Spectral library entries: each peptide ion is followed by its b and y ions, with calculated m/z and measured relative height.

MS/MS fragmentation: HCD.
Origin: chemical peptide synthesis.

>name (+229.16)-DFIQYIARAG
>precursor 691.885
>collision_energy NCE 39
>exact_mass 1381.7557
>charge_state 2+
peak_mz  INTENSITY  label
733.408  100  b4
345.197  81  b1
605.350  65  b3
492.266  62  b2
896.472  52  b5
1038.573  48  y9
618.851  24  b8(2+)
778.421  23  y7
303.178  20  y3
650.362  17  y6
374.215  15  y4
891.505  15  y8
487.299  10  y5
1009.556  10  b6
147.076  7  y2
1080.593  6  b7
654.369  2  b9(2+)

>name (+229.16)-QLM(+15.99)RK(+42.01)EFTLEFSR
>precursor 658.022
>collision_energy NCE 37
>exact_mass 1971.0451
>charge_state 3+
peak_mz  INTENSITY  label
175.119  100  y1
409.219  95  y3
120.081  73  immonium F
899.462  71  y7
752.394  65  y6
651.346  58  y5
358.229  56  b1
471.313  40  b2
538.262  40  y4
1028.505  29  y8
661.360  28  b8(2+)
774.449  26  b4
782.424  24  b10(2+)
677.859  23  y10(2+)
1198.610  19  y9
262.151  16  y2
717.902  13  b9(2+)
537.302  11  b6(2+)
610.837  7  b7(2+)
387.728  6  b4(2+)
326.177  3  y5(2+)

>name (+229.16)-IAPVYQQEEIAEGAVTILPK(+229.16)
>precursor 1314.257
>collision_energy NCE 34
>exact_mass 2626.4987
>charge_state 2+
peak_mz  INTENSITY  label
473.328  100  y2
414.291  31  b2
586.413  30  y3
343.254  16  b1
610.413  15  b4
1400.762  14  b10
800.544  13  y5
1287.678  13  b9
901.534  12  b6
773.476  11  b5
376.276  10  y1
1027.671  9  y8
1227.751  9  y10
699.497  8  y4
1029.593  7  b7
1158.636  7  b8
1471.799  6  b11
899.613  5  y6
1600.842  5  b12
1156.714  4  y9
511.344  3  b3
1728.901  3  b14
970.650  2  y7
1340.835  2  y11
1469.878  2  y12
1827.969  2  b15

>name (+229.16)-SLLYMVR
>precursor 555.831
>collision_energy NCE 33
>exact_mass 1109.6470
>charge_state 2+
peak_mz  INTENSITY  label
175.119  100  y1
706.434  69  b4
837.474  62  b5
543.370  49  b3
430.286  19  b2
936.543  19  b6
317.202  16  b1
681.375  10  y5
794.459  10  y6
568.291  8  y4
274.187  6  y2
405.228  2  y3

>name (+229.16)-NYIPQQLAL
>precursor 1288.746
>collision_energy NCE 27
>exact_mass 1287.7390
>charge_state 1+
peak_mz  INTENSITY  label
620.361  100  b3
669.393  24  y6
507.276  20  b2
1086.615  16  b7
973.530  13  b6
1157.652  12  b8
845.472  6  b5
344.213  3  b1
782.477  3  y7
717.413  2  b4
945.540  2  y8
444.282  1  y4

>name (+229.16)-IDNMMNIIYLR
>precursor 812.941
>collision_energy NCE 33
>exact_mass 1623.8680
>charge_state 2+
peak_mz  INTENSITY  label
458.281  100  b2
175.119  85  y1
343.254  54  b1
948.448  41  b6
1167.601  39  y9
1061.532  30  b7
1282.628  27  y10
703.365  24  b4
1174.616  20  b8
572.324  18  b3
451.266  17  y3
834.405  16  b5
564.350  14  y4
288.203  11  y2
677.434  10  y5
791.477  10  y6
922.518  10  y7
1337.679  9  b9
1053.558  7  y8
1450.764  7  b10

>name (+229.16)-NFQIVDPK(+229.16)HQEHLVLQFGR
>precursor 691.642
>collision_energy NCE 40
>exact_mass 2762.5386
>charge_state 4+
peak_mz  INTENSITY  label
946.520  100  b6
719.420  87  y6
620.352  86  y5
619.340  84  b3
832.504  70  y7
175.119  46  y1
732.424  43  b4
969.563  37  y8
344.213  34  b1
491.282  27  b2
700.919  26  b8(2+)
909.520  24  y13(2+)
1098.605  24  y9
1226.664  24  y10
831.493  20  b5
645.025  19  y14(3+)
769.448  17  b9(2+)
606.683  16  y13(3+)
682.365  14  y11(2+)
507.267  13  y4
599.002  13  b11(3+)
644.688  13  b12(3+)
379.209  11  y3
897.999  11  b11(2+)
232.140  9  y2
715.405  9  b14(3+)
1363.723  9  y11
555.987  7  b10(3+)
485.285  6  y8(2+)
513.301  4  b9(3+)
574.332  4  y12(3+)
807.452  4  y18(3+)

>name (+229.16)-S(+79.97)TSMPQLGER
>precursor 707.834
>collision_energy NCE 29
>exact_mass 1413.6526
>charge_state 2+
peak_mz  INTENSITY  label
699.378  100  y6
175.119  63  y1
397.169  42  b1
716.289  29  b4
1018.499  29  y9
830.419  18  y7
917.451  18  y8
361.183  16  y3
474.267  14  y4
941.400  12  b6
1054.484  7  b7

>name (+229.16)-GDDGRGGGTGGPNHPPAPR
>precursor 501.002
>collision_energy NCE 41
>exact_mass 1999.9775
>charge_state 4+
peak_mz  INTENSITY  label
440.262  100  y4
537.314  78  y5
558.765  39  b11(2+)
517.246  31  b3
664.313  25  b13(2+)
272.172  22  y2
175.119  20  y1
402.219  16  b2
269.161  14  y5(2+)
343.209  12  y3
220.634  11  y4(2+)
530.254  11  b10(2+)
607.292  8  b12(2+)
574.267  5  b4
365.688  4  b5(2+)
501.744  4  b9(2+)
607.805  4  y13(2+)
1116.523  4  b11
287.192  3  b1
674.373  3  y6
714.366  3  y15(2+)
451.220  2  b8(2+)
1327.619  2  b13
172.108  1  y3(2+)
394.198  1  b6(2+)
422.709  1  b7(2+)
500.260  1  y10(2+)
730.368  1  b5
788.416  1  y7
1059.502  1  b10

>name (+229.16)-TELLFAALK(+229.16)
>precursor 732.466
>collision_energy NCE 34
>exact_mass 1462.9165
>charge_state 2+
peak_mz  INTENSITY  label
376.276  100  y1
460.260  83  b2
573.345  72  b3
686.429  59  b4
560.397  53  y3
631.434  50  y4
489.360  47  y2
778.502  43  y5
331.218  39  b1
833.497  25  b5
891.586  20  y6
904.534  20  b6
975.571  19  b7
1004.671  12  y7
1088.655  8  b8
1133.713  6  y8

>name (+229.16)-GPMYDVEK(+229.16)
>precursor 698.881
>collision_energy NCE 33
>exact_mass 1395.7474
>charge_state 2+
peak_mz  INTENSITY  label
604.387  100  y3
793.375  98  b5
287.192  61  b1
376.276  57  y1
505.318  30  y2
719.414  30  y4
1021.486  28  b7
1110.570  27  y7
515.285  23  b3
882.477  21  y5
678.348  20  b4
892.444  14  b6
555.789  9  y7(2+)
384.244  3  b2

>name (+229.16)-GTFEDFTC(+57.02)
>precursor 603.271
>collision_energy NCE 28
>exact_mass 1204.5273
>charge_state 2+
peak_mz  INTENSITY  label
779.377  100  b5
179.048  92  y1
926.446  60  b6
280.096  59  y2
1027.493  35  b7
664.350  18  b4
535.308  11  b3
388.239  5  b2
287.192  2  b1

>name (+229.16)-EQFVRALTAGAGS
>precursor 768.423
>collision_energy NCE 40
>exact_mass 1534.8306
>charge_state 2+
peak_mz  INTENSITY  label
634.340  100  b3
359.213  59  b1
487.271  54  b2
651.872  53  b10(2+)
733.408  52  b4
163.071  32  y2
587.843  28  b8(2+)
1177.632  26  y12
687.391  23  b11(2+)
715.901  21  b12(2+)
623.361  16  b9(2+)
902.505  16  y10
537.319  15  b7(2+)
480.777  14  b6(2+)
106.050  13  y1
803.437  12  y9
1049.574  11  y11
291.130  8  y4
889.509  8  b5
362.167  5  y5
463.215  4  y6
960.546  4  b6
1174.678  4  b8
1245.715  4  b9
1302.737  4  b10
234.108  3  y3
402.222  3  y9(2+)

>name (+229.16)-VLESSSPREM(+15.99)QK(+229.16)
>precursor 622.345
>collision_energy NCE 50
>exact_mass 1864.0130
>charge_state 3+
peak_mz  INTENSITY  label
329.239  100  b1
571.365  61  b3
442.323  54  b2
376.276  51  y1
658.397  31  b4
832.461  24  b6
745.429  23  b5
504.334  21  y2